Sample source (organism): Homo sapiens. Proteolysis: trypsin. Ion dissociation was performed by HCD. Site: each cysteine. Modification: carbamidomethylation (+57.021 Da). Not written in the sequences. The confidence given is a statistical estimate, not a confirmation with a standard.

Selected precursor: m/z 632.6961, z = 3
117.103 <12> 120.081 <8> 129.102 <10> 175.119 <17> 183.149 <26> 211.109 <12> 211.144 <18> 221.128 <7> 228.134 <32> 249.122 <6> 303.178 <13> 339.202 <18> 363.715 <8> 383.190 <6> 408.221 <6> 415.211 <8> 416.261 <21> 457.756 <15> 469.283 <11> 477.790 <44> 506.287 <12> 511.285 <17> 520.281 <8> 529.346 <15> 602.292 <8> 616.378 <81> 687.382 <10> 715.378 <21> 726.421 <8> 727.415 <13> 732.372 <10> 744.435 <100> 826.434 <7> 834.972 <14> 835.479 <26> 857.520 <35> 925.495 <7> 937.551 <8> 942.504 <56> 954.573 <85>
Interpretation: VQGFKN[Deamidated]GPLPLQSLLQR, probability 99%
Elemental formula: C86H142N24O24
Calculated mass: 1895.0629 Da
Matched intensity: 82%
Stretches of unproven order: V1-Q2, G3-G7
Interpreted peaks:
mz,ion
744.435,y6
954.573,y8
616.378,y5
942.504,b9
477.790,y8++
857.520,y7
228.134,b2
835.479,y15++ isotope
183.149,internal-PL-CO
416.261,y3
211.144,internal-PL
339.202,internal-PLQ
175.119,y1
529.346,y4
834.972,y15++
727.415,y6-NH3
303.178,y2
211.109,b2-NH3
732.372,b7
415.211,b8++
120.081,imm F
726.421,y6-H2O
520.281,b10++
363.715,y6-H2O++
937.551,y8-NH3
383.190,internal-N[Deamidated]GPL